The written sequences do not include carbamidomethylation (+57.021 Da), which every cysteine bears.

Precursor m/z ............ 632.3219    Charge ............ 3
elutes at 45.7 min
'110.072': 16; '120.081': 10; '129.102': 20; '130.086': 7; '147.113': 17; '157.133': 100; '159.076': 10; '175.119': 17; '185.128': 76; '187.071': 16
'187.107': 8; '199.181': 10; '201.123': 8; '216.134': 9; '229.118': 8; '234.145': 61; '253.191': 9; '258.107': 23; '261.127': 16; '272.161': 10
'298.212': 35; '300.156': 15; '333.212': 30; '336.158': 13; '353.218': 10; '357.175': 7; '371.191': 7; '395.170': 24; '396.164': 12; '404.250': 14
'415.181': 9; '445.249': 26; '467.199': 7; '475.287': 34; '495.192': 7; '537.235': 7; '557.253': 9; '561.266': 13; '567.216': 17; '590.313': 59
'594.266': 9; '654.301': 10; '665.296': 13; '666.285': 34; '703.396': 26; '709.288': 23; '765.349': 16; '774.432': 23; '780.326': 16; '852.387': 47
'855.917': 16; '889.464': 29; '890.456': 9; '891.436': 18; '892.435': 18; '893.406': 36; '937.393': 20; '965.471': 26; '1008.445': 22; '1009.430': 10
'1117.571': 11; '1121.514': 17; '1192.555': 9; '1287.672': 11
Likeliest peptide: LAGDNHGLDIDALDAAVSK
Chance of being right: 99%
PTMs: none
Formula: C80H131N23O30
Calculated mass: 1893.9432 Da
Error: +0.3 ppm
Explained intensity: 61%
Backbone bonds with an ion: 16 of 18
Precursor neutral mass: 1893.944 Da
Termini: one end was not made by the enzyme
Peak assignments:
110.072: Imm-H
129.102: y1-18
130.086: y1-17
147.113: y1
157.133: a2
159.076: int DA-28
185.128: b2
187.071: int DA
187.107: int VS
201.123: int LD-28
216.134: y2-18
229.118: int LD
234.145: y2
258.107: int DAA
300.156: int IDA
333.212: y3
357.175: b4
371.191: int ALDA
404.250: y4
415.181: int DIDA
475.287: y5
561.266: b11^2
590.313: y6
665.296: b7
703.396: y7
774.432: y8
855.917: y17^2
889.464: y9
891.436: y18^2
893.406: b9
1117.571: y11
1121.514: b11
1192.555: b12
1287.672: y13

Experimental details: Digest: trypsin. Spectra were acquired by HCD fragmentation; the instrument was Q Exactive.